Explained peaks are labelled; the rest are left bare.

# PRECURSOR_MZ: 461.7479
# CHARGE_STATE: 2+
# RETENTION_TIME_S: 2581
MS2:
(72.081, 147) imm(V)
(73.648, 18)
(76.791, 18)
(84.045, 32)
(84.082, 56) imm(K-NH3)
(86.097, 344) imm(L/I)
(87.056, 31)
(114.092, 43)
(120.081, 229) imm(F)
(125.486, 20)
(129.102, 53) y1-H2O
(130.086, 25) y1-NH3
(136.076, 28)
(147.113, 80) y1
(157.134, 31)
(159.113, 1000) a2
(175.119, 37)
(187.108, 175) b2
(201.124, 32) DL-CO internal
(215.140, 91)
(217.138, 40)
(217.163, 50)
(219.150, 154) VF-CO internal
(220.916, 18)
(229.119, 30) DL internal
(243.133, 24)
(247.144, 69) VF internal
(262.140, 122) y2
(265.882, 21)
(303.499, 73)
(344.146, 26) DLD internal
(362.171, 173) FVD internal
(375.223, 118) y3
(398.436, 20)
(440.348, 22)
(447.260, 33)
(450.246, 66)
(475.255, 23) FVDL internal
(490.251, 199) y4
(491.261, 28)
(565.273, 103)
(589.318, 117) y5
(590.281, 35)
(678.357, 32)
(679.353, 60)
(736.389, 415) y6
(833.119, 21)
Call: SVFVDLDK
How sure: near certain
Mods: none
Elemental formula: C42H67N9O14
Precursor mass error: +0.5 ppm
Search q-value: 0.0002
Protein: Probable 6-phosphogluconolactonase (Pgls, Q9VZ64)
Protein positions: 206-213
Protein's organism: Drosophila melanogaster
Neutral mass: 921.481 Da

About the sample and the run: The analysed material came from Drosophila melanogaster. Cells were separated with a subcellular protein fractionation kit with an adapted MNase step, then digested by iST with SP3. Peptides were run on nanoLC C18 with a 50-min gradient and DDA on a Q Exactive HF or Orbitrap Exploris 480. The sample: material: cultured cells; medium: Schneider's Drosophila medium; time: 48 h. Peptides were produced with trypsin as the protease. Mass spectrometer Q Exactive HF, fragmentation HCD.